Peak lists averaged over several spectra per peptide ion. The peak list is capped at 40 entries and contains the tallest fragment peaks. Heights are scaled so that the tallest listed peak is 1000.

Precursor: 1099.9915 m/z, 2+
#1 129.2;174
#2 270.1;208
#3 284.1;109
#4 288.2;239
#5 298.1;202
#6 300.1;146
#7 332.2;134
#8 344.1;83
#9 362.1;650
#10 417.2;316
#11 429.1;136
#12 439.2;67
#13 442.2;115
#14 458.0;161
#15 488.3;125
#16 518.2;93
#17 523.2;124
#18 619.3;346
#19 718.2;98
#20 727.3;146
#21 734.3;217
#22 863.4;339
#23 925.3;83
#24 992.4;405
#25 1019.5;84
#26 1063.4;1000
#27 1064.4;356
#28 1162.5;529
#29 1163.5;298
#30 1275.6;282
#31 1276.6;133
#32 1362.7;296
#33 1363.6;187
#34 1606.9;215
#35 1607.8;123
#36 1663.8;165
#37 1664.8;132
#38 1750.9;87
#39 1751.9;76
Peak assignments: y2 +LR 288.2, y3 +E 417.2, y5 +SD 619.3, y6 +D 734.3, y7 +E 863.4, y8 +E 992.4, y9 +A 1063.4, y10 +V 1162.5, y11 +L 1275.6, y12 +S 1362.7, y14 +PF 1606.9, y15 +G 1663.8, y16 +S 1750.9, b3 +M(ox)DV 362.1, y2-H2O 270.1, b3-H2O 344.1, b5-H2O 518.2, b10-H2O 1019.5, y9 M+1 1064.4, y10 M+1 1163.5, y11 M+1 1276.6, y12 M+1 1363.6, y14 M+1 1607.8, y15 M+1 1664.8, y16 M+1 1751.9
Potential peptides:
1) M(ox)DVSSGPFSLVAEEDSDELR (prob. 99%)
Modifications: oxidation on M1; Monoisotopic mass: 2197.9685 Da; Share of listed intensity explained: 79%

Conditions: Sample organism: Zea mays. Fragmentation method: HCD. Fragment tolerance: 0.5 m/z.